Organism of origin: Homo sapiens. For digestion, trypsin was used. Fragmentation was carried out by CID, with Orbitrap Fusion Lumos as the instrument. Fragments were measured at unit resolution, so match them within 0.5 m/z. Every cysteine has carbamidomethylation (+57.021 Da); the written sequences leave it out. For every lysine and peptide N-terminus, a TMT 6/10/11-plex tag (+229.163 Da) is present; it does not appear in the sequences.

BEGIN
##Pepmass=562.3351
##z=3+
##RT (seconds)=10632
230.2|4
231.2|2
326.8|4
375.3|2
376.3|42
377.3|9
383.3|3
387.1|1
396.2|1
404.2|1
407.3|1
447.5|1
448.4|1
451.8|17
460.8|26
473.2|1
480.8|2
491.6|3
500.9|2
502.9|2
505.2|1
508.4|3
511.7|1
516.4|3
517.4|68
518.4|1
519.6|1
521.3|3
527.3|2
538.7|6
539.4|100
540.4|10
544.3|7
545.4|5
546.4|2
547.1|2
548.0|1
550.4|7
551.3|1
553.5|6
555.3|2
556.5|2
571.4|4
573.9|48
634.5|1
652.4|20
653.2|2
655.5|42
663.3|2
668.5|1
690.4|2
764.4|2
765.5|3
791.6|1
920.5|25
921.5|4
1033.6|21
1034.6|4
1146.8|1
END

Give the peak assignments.
326.8 y3++ | 376.3 y1+ | 383.3 y4++ | 451.8 b6-H2O++ | 460.8 b6++ | 508.4 b7-H2O++ | 517.4 b7++ | 521.3 y2-H2O+ | 539.4 y2+ | 540.4 y2+ isotope | 573.9 b8++ | 652.4 y3+ | 690.4 b4+ | 765.5 y4+ | 920.5 b6+ | 921.5 b6+ isotope | 1033.6 b7+ | 1034.6 b7+ isotope

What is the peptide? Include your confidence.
{"FAIETELIYK": "confident"}

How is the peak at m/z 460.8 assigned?
Peak m/z 460.8 -> b6++: the first 6 residues (FAIETE), charge 2+.

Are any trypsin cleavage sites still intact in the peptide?
The peptide contains none.